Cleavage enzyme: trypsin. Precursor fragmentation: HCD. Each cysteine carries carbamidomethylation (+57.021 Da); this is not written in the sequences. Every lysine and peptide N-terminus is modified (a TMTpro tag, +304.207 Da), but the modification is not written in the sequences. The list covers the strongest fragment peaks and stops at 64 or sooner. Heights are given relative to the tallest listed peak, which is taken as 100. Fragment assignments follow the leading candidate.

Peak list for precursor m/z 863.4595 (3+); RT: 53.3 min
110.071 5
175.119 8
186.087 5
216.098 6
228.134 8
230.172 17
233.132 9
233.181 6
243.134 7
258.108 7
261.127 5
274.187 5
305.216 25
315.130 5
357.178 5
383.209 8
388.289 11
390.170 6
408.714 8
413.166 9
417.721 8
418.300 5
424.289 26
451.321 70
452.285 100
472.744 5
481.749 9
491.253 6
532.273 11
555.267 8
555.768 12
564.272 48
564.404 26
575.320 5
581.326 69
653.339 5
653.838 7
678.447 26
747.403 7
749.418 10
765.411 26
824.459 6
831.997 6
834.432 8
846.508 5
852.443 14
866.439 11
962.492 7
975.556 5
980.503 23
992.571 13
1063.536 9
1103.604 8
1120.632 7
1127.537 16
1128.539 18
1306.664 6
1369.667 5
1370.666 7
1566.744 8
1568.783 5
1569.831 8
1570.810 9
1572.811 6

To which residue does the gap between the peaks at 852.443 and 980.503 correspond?
Gap of 128.060 observed, consistent with residue mass 128.059 for glutamine (Q).

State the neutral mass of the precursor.
2587.357 Da, i.e. (m/z − 1.00728) × 3.

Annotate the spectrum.
451.32 = y1, 564.40 = y2, 678.45 = y3, 992.57 = y6, 1120.63 = y7, 452.29 = b1, 581.33 = b2, 765.41 = b4, 852.44 = b5, 980.50 = b6, 1127.54 = b7, 1369.67 = b9, 846.51 = y5-NH3, 1103.60 = y7-NH3, 747.40 = b4-H2O, 834.43 = b5-H2O, 962.49 = b6-H2O, 1063.54 = b7-CH4SO, 424.29 = a1, 186.09 = internal GQ, 216.10 = internal SQ, 228.13 = internal VQ, 233.13 = internal M(ox)I-CO, 243.13 = internal IE, 258.11 = internal QE, 261.13 = internal M(ox)I, 315.13 = internal QEG, 357.18 = internal EVQ, 390.17 = internal M(ox)IE, 305.22 = intact tag, 1128.54 = b7 iso1, 1370.67 = b9 iso1

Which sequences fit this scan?
FEPSSQM(ox)IEVQEGQNLK
ID confidence: firm
Lower-ranked matches: n/a